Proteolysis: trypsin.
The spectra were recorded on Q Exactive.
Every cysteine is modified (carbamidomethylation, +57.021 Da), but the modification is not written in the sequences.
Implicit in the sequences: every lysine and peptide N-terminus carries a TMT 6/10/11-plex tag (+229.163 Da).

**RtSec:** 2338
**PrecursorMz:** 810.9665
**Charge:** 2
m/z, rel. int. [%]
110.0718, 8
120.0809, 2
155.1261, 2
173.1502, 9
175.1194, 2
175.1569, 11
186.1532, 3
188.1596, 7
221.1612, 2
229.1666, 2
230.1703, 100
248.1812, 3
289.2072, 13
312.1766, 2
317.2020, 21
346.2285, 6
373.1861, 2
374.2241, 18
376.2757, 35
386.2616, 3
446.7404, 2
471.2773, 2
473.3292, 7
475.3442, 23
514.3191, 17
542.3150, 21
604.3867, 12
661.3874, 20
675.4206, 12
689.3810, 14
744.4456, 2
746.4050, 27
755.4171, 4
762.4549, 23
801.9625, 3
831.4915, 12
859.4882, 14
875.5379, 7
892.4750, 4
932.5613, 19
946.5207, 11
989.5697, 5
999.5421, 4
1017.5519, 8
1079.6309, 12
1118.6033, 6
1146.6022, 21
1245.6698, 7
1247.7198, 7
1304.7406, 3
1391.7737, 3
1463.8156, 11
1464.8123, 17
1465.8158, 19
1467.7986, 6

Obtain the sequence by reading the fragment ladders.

For the precursor at m/z 810.9665 in charge state 2+, the neutral mass is 1619.918 Da.

Stepping through the y ions from the C-terminus, beginning from water plus a proton (19.018):
y1 376.2757: +357.2579 = K(+229.16)
y2 475.3442: +99.0685 = V
y3 604.3867: +129.0425 = E
y4 675.4206: +71.0339 = A
y5 762.4549: +87.0343 = S
y6 875.5379: +113.0830 = L/I
y7 932.5613: +57.0234 = G
y8 1079.6309: +147.0696 = F
y10 1247.7198: +168.0889 = a gap consistent with A + P
y11 1304.7406: +57.0208 = G
Interval from the last y ion to the full peptide (MH+): 316.19 = S with the terminal +229.16

Take a proton (1.007) as the start and read the b series from the N-terminus:
b1 317.2020: +316.1947 = S with the terminal +229.16
b2 374.2241: +57.0221 = G
b3 471.2773: +97.0532 = P
b4 542.3150: +71.0377 = A
b5 689.3810: +147.0660 = F
b6 746.4050: +57.0240 = G
b7 859.4882: +113.0832 = L/I
b8 946.5207: +87.0325 = S
b9 1017.5519: +71.0312 = A
b10 1146.6022: +129.0503 = E
b11 1245.6698: +99.0676 = V
MH+ less water exceeds the last b ion by 357.25, corresponding to K(+229.16)

Result: SGPAFGLSAEVK, 1619.929 Da (calculated). These steps cannot tell L from I.

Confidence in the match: confident
Peak annotations: imm F = 120.0809, intact tag = 230.1703, a1+ = 289.2072, b1+ = 317.2020, a2+ = 346.2285, int(GPAF) = 373.1861, b2+ = 374.2241, y1+ = 376.2757, b3+ = 471.2773, y2+ = 475.3442, a4+ = 514.3191, b4+ = 542.3150, y3+ = 604.3867, a5+ = 661.3874, y4+ = 675.4206, b5+ = 689.3810, y5-H2O+ = 744.4456, b6+ = 746.4050, y5+ = 762.4549, prec-H2O++ = 801.9625, a7+ = 831.4915, b7+ = 859.4882, y6+ = 875.5379, y7+ = 932.5613, b8+ = 946.5207, b9-H2O+ = 999.5421, b9+ = 1017.5519, y8+ = 1079.6309, a10+ = 1118.6033, b10+ = 1146.6022, b11+ = 1245.6698, y10+ = 1247.7198, y11+ = 1304.7406